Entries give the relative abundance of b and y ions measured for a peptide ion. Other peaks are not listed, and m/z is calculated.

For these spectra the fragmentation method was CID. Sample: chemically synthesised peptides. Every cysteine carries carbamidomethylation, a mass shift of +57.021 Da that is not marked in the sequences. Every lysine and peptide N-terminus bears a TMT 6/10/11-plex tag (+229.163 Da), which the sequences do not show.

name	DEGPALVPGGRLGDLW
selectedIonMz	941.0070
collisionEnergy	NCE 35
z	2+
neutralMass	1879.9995
mass/charge,int,annotation
345.197,70,b1
474.240,110,b2
531.261,50,b3
628.314,10,b4
639.854,40,b11^2
699.351,140,b5
724.907,10,b13^2
782.420,1000,b14^2
812.435,320,b6
816.436,10,y7
838.962,90,b15^2
873.458,20,y8
911.504,340,b7
970.510,470,y9
1069.579,120,y10
1182.663,50,y11
1253.700,10,y12
1350.753,60,y13
1407.774,130,y14
1536.817,70,y15

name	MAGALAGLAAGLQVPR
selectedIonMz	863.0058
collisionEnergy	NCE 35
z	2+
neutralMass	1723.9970
mass/charge,int,annotation
272.172,94,y2
361.211,312,b1
371.240,94,y3
432.248,312,b2
489.269,406,b3
491.296,31,y10^2
499.299,156,y4
526.814,62,y11^2
560.306,844,b4
612.383,94,y5
618.875,31,y13^2
647.385,31,y14^2
669.404,312,y6
673.390,938,b5
682.904,188,y15^2
740.441,375,y7
744.428,875,b6
801.449,375,b7
811.478,625,y8
914.533,500,b8
924.562,188,y9
981.584,938,y10
985.570,375,b9
1052.621,1000,y11
1056.607,250,b10
1113.629,125,b11
1165.705,438,y12
1226.713,188,b12
1236.742,281,y13
1293.764,562,y14
1354.771,125,b13
1364.801,812,y15
1453.840,250,b14
1550.893,94,b15

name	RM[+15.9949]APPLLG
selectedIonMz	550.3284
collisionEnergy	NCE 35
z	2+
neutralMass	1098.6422
mass/charge,int,annotation
189.123,50,y2
302.207,10,y3
351.202,40,b4^2
386.271,30,b1
399.260,110,y4
456.270,590,b6^2
496.313,350,y5
512.812,1000,b7^2
533.307,250,b2
567.350,20,y6
604.344,160,b3
701.397,30,b4
911.533,100,b6

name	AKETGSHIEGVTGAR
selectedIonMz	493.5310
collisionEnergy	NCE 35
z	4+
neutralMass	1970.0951
mass/charge,int,annotation
303.178,30,y3
390.561,400,b7^3
394.258,40,b3^2
401.725,30,y8^2
404.225,110,y4
428.255,40,b8^3
444.781,10,b4^2
471.270,320,b9^3
473.292,30,b5^2
503.294,110,y5
513.770,40,y10^2
516.808,450,b6^2
523.300,20,b11^3
542.281,10,y11^2
556.982,30,b12^3
560.315,340,y6
575.989,100,b13^3
585.338,1000,b7^2
599.668,20,b14^3
641.880,20,b8^2
689.358,410,y7
706.401,10,b9^2
734.912,10,b10^2
802.442,50,y8